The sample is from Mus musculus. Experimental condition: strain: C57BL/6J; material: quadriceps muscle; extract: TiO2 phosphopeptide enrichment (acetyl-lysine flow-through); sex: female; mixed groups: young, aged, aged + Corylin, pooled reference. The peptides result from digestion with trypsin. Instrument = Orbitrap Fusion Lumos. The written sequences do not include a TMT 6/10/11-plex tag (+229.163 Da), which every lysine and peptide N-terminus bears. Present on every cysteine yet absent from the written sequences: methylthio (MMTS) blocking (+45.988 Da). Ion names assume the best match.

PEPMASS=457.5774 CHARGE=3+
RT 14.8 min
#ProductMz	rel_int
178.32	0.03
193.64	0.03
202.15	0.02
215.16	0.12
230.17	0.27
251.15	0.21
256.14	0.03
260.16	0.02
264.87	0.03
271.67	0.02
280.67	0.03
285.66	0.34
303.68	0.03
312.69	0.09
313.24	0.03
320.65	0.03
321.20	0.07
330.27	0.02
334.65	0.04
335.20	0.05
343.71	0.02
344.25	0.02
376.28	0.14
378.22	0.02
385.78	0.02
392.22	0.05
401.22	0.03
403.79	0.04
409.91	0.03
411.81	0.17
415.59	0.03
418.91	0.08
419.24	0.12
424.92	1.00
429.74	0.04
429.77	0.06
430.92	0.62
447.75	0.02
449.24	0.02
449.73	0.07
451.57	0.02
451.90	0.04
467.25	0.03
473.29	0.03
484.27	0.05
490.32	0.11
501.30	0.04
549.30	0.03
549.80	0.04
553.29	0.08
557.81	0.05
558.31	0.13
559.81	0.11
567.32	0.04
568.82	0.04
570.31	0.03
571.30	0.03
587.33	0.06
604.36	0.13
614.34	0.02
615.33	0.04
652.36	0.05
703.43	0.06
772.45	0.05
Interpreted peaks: [(193.64, "b1^2"), (230.17, "cleaved tag"), (251.15, "b2^2"), (285.66, "b3-H3PO4^2"), (334.65, "b3^2"), (335.20, "b4-H3PO4^2"), (376.28, "y1"), (392.22, "b5-H3PO4^2"), (424.92, "precursor-H3PO4^3"), (449.24, "b6-H3PO4^2"), (451.57, "precursor-H2O^3"), (451.90, "precursor-NH3^3"), (473.29, "y2-NH3"), (484.27, "b2-NH3"), (490.32, "y2"), (501.30, "b2"), (587.33, "y3-NH3"), (604.36, "y3"), (703.43, "y4"), (772.45, "y5-H3PO4")]
Candidate peptides: {"RDS(+79.97)VNNK": 0.99}
PTMs: phosphorylation on S3 | Chemical formula: C48[13C]8H98N15[15N]2O20P | Theoretical neutral mass: 1369.7121 Da | Precursor mass error: -1.2 ppm | Matched intensity: 51% | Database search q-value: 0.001 | Protein: Titin (Ttn, A2ASS6) | Residues whose order the peaks leave open: none